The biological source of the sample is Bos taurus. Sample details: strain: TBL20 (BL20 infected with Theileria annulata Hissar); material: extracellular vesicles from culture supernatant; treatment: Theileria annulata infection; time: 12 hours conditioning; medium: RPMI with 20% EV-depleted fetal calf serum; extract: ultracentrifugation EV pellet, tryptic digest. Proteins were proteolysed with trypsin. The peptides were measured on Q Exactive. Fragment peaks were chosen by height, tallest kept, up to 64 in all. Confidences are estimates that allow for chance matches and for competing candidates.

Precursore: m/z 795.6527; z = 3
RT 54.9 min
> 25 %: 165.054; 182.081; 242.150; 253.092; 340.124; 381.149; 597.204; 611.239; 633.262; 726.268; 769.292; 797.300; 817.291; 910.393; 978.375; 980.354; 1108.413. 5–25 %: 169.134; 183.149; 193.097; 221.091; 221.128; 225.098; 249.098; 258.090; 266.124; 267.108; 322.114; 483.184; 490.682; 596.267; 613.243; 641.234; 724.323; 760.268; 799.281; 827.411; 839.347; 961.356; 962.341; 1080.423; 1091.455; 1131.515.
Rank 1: DHSPC(+57.02)YGYQWLSEEHQDAY 99%
Precursor error: -3.2 ppm
Matched intensity: 73%
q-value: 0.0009
Protein's organism: Bos taurus
Neutral mass: 2383.936 Da
Termini: one end was not made by the enzyme
Interpreted peaks:
182.081 → y1
633.262 → y5
978.375 → y8
1091.455 → y9
253.092 → b2
340.124 → b3
597.204 → b5
760.268 → b6
817.291 → b7
980.354 → b8
490.682 → b8++
1108.413 → b9
961.356 → y8-NH3
322.114 → b3-H2O
799.281 → b7-H2O
962.341 → b8-H2O
225.098 → a2
1080.423 → a9
193.097 → internal YG-CO
221.091 → internal YG
249.098 → internal EH-H2O
258.090 → internal PC(+57.02)
266.124 → internal HQ
267.108 → internal EH
381.149 → internal HQD
483.184 → internal SEEH
641.234 → internal PC(+57.02)YGY
769.292 → internal PC(+57.02)YGYQ